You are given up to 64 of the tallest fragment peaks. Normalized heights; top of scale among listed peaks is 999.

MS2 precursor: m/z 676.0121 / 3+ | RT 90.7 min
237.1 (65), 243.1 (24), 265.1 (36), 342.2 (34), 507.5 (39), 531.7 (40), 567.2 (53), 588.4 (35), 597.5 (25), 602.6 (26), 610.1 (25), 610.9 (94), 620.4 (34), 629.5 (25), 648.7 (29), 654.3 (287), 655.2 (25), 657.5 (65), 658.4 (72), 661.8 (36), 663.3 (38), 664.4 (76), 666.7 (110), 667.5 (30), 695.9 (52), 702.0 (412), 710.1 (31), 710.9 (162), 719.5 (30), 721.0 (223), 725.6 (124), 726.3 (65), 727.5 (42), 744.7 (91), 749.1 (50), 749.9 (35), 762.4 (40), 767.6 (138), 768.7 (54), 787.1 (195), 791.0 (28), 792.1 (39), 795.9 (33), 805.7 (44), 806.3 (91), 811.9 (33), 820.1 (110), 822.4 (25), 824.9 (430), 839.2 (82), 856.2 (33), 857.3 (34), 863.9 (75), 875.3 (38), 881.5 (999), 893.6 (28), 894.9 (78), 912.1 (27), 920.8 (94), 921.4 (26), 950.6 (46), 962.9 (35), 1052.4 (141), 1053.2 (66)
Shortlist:
1. TYIDLLSSASSQNVGHAPR[Label:13C(6)15N(4)] [99%]
Modified residues: a heavy SILAC label on R19; Formula: C80[13C]6H138N22[15N]4O30; Calculated mass: 2025.0155 Da; Error: -0.5 ppm; From protein: (S)-3-amino-2-methylpropionate transaminase (NWMN_2501, A0A0H3KF96); Protein's organism: Staphylococcus aureus; Order not fixed by the main ion series: T1-Y2, A9-P18
Peak labels:
237.1 65 a(2)+
243.1 24 ?
265.1 36 ?
342.2 34 ?
507.5 39 ?
531.7 40 ?
567.2 53 y(11)++
588.4 35 ?
597.5 25 ?
602.6 26 ?
610.1 25 ?
610.9 94 y(12)++
620.4 34 ?
629.5 25 ?
648.7 29 ?
654.3 287 y(13)++
655.2 25 ?
657.5 65 ?
658.4 72 ?
661.8 36 ?
663.3 38 ?
664.4 76 ?
666.7 110 ?
667.5 30 ?
695.9 52 ?
702.0 412 y(14)-H2O++
710.1 31 ?
710.9 162 y(14)++
719.5 30 b(6)+
721.0 223 ?
725.6 124 ?
726.3 65 ?
727.5 42 ?
744.7 91 ?
749.1 50 ?
749.9 35 ?
762.4 40 ?
767.6 138 y(15)++
768.7 54 ?
787.1 195 ?
791.0 28 ?
792.1 39 ?
795.9 33 ?
805.7 44 ?
806.3 91 b(7)+
811.9 33 ?
820.1 110 ?
822.4 25 ?
824.9 430 y(16)++
839.2 82 ?
856.2 33 ?
857.3 34 ?
863.9 75 ?
875.3 38 ?
881.5 999 y(17)++
893.6 28 ?
894.9 78 ?
912.1 27 ?
920.8 94 ?
921.4 26 b(18)++
950.6 46 ?
962.9 35 ?
1052.4 141 ?
1053.2 66 ?

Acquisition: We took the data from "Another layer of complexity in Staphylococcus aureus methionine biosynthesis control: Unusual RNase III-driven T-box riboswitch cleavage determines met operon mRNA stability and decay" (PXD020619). The biological source of the sample is Staphylococcus aureus subsp. aureus str. Newman. The proteins had been digested by trypsin. Peptide fragmentation: CID. Expect fragment mass errors of up to 0.5 m/z.